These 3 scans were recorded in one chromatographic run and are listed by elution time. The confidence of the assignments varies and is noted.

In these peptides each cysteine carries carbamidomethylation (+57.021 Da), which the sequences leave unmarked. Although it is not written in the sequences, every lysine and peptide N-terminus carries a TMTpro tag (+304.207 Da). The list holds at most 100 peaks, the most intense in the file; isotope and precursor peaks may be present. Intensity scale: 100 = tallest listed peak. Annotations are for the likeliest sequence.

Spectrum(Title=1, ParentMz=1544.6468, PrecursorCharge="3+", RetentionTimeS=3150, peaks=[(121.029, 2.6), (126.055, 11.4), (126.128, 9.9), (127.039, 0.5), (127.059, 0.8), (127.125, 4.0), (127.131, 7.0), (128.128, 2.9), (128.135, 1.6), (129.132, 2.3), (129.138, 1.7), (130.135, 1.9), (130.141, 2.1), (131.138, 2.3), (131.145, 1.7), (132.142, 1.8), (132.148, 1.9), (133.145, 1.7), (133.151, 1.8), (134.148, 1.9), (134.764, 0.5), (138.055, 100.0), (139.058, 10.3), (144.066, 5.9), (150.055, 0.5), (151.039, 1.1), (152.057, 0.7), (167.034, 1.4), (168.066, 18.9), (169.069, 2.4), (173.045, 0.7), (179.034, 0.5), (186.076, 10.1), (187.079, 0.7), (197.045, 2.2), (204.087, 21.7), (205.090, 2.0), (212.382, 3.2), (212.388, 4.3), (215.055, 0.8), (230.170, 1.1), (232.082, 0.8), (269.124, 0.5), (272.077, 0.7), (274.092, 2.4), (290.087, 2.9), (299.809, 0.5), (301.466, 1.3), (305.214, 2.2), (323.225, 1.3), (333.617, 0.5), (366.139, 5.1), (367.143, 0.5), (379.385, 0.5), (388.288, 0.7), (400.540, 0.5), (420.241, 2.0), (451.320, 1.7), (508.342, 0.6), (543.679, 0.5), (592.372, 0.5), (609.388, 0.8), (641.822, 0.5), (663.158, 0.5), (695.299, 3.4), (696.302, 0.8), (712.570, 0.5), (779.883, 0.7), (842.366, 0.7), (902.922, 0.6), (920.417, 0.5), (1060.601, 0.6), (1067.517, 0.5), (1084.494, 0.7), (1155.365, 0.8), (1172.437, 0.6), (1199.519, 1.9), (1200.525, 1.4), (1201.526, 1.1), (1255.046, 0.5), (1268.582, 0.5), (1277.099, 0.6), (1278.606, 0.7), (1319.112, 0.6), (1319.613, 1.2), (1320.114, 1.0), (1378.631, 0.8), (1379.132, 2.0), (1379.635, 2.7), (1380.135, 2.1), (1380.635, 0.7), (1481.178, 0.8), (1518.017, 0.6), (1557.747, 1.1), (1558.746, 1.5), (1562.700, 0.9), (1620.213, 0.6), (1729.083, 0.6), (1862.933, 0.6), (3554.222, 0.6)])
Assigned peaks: none
Shortlist: none found

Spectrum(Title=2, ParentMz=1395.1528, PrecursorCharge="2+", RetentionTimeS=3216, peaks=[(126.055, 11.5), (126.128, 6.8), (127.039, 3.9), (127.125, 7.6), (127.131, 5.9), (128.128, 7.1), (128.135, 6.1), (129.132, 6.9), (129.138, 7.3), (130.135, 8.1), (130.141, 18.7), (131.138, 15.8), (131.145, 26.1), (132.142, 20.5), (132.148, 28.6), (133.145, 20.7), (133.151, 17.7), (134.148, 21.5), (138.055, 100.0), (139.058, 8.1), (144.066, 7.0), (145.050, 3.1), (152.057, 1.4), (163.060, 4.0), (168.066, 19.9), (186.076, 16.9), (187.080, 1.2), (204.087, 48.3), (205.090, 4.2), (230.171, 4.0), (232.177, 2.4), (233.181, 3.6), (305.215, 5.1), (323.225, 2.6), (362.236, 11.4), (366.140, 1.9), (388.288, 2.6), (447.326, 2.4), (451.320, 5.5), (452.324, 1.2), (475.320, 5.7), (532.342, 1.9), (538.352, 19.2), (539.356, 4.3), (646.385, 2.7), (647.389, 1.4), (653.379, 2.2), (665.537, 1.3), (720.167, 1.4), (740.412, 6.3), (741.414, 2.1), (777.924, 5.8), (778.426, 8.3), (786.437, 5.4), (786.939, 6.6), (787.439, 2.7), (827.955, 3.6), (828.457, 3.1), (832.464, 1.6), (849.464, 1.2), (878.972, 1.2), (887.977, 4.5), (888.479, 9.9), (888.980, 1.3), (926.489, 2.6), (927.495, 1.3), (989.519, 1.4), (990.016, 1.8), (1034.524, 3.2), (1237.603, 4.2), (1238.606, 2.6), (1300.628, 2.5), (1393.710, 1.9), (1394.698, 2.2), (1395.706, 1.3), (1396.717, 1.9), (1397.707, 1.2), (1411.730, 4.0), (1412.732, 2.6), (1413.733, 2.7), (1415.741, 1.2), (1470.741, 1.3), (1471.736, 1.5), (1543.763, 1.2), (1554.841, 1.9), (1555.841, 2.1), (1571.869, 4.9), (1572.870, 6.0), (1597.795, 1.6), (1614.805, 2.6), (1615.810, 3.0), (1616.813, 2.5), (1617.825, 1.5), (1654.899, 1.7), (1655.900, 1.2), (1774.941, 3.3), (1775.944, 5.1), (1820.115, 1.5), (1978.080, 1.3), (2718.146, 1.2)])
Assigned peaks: 126.13 (reporter); 127.13 (reporter); 127.13 (reporter); 128.13 (reporter); 128.14 (reporter); 129.13 (reporter); 129.14 (reporter); 130.14 (reporter); 130.14 (reporter); 131.14 (reporter); 131.15 (reporter); 132.14 (reporter); 132.15 (reporter); 133.15 (reporter); 133.15 (reporter); 134.15 (reporter); 138.06 (ox HexNAc fragment); 139.06 (ox HexNAc fragment iso1); 144.07 (ox HexNAc fragment); 168.07 (ox HexNAc-2H2O); 186.08 (ox HexNAc-H2O); 187.08 (ox HexNAc-H2O iso1); 204.09 (ox HexNAc); 205.09 (ox HexNAc iso1); 305.22 (tag ion); 362.24 (b1); 366.14 (ox HexHexNAc); 447.33 (a2); 451.32 (y1); 452.32 (y1 iso1); 475.32 (b2); 532.34 (b3); 538.35 (y2); 539.36 (y2 iso1); 646.39 (b4); 647.39 (b4 iso1); 653.38 (y3); 740.41 (y4); 741.41 (y4 iso1); 786.44 (Y0++); 786.94 (Y0++ iso1); 787.44 (Y0++ iso2); 832.46 (b5); 887.98 (Y1++); 888.48 (Y1++ iso1); 888.98 (Y1++ iso2); 926.49 (y5); 927.50 (y5 iso1); 989.52 (Y2++); 990.02 (Y2++ iso1); 1034.52 (b7); 1571.87 (Y0); 1572.87 (Y0 iso1); 1774.94 (Y1); 1775.94 (Y1 iso1)
Shortlist:
1) GIGN[Glycan:HexNAc2Hex5]WSDSK via the M+1 peak	90%
PTMs: an N-glycan of composition HexNAc2Hex5 on N4; Intensity explained: 83%

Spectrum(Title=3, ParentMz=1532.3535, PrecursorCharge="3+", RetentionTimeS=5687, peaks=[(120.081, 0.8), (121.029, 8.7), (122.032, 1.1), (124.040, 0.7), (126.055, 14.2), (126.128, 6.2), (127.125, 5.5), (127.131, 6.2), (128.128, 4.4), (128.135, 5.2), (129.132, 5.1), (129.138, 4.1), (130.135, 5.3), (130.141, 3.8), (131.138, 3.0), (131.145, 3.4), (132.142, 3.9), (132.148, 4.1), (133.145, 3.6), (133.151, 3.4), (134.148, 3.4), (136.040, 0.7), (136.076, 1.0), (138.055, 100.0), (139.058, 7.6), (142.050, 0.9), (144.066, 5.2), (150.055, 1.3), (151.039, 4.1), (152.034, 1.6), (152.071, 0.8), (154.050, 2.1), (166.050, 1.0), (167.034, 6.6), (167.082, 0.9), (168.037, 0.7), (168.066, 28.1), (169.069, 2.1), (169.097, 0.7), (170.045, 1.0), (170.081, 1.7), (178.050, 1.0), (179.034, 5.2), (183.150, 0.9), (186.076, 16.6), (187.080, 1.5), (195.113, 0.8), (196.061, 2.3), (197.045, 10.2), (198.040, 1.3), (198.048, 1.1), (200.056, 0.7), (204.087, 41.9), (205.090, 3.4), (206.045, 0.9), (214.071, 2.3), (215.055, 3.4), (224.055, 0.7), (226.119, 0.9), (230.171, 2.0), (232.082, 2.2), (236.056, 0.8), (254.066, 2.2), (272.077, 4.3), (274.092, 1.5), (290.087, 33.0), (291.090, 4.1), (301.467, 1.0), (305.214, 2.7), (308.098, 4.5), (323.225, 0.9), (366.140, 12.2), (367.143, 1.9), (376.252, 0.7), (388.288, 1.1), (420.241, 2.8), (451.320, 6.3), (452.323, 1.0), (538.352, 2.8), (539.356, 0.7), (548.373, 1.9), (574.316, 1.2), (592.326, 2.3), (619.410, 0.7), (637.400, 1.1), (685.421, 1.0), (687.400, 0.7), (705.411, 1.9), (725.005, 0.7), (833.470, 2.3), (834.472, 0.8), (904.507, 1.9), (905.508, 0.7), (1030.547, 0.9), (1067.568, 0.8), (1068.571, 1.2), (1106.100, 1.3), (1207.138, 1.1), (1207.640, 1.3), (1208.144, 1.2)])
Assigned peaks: none
Shortlist: none found

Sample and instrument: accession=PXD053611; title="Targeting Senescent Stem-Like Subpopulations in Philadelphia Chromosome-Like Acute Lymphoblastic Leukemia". Taxonomy: Mus musculus. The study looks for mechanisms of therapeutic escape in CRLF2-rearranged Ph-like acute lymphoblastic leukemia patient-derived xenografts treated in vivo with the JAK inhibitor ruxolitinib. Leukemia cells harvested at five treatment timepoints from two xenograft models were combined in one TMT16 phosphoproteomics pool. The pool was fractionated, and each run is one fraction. Experimental condition: run type: fraction series; material: leukemia cells from xenograft; health: CRLF2-rearranged Ph-like B-cell acute lymphoblastic leukemia; treatment: ruxolitinib in vivo; extract: TiO2 phosphopeptide enrichment; mixed channels: ruxolitinib 0, 3, 7, 28, 56 days in two xenograft models; fraction: 18. Proteolysis was carried out with trypsin. How were the spectra acquired? On Q Exactive HF, using HCD.